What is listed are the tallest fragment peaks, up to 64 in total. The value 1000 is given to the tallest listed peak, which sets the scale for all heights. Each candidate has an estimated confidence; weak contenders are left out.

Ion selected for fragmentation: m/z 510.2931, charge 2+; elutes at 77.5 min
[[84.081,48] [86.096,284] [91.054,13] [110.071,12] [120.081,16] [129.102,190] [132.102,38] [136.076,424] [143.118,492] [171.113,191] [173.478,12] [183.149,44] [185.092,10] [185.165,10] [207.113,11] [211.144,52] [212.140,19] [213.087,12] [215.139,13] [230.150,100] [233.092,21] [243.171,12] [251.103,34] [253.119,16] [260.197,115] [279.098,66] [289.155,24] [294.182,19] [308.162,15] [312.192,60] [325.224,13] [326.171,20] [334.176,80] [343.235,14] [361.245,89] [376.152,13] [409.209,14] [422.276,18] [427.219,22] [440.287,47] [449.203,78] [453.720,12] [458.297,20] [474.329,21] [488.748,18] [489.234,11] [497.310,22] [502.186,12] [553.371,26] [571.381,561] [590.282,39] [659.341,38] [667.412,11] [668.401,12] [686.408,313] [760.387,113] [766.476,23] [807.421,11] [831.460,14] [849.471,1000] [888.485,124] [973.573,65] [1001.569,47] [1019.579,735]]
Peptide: GLYDPLTKL
Confidence: 99%
Mods: none | Formula: C48H78N10O14 | Precursor mass error: +1.7 ppm | Matched intensity: 89% | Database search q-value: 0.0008 | Measured neutral mass: 1018.572 Da | Order taken from the database: G1-L2
Matched peaks: {"132.102": "y1", "260.197": "y2", "361.245": "y3", "474.329": "y4", "571.381": "y5", "686.408": "y6", "849.471": "y7", "171.113": "b2", "334.176": "b3", "449.203": "b4", "659.341": "b6", "760.387": "b7", "888.485": "b8", "243.171": "y2-NH3", "343.235": "y3-H2O", "553.371": "y5-H2O", "668.401": "y6-H2O", "831.460": "y7-H2O", "143.118": "a2", "1019.579": "p", "183.149": "int. PL-CO", "185.092": "int. DP-CO", "211.144": "int. PL", "212.140": "int. TK-H2O", "213.087": "int. DP", "215.139": "int. LT", "230.150": "int. TK", "251.103": "int. YD-CO", "279.098": "int. YD", "294.182": "int. PLT-H2O", "312.192": "int. PLT", "326.171": "int. DPL", "376.152": "int. YDP", "427.219": "int. DPLT", "440.287": "int. PLTK", "489.234": "int. LYDP", "84.081": "imm. K-NH3", "86.096": "imm. L/I", "136.076": "imm. Y"}

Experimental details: Species sampled: Homo sapiens. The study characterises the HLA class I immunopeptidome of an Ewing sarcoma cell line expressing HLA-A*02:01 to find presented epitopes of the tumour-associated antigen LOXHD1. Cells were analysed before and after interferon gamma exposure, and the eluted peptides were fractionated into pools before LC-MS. Experimental condition: run type: fraction series; strain: SK-N-MC expressing HLA-A*02:01; material: cells; health: Ewing sarcoma; treatment: untreated; extract: HLA class I peptides (bb7.2 immunoprecipitation); fraction: 9. Was there a digestion step? No, the peptides were measured without protease treatment. Recorded on Orbitrap Fusion.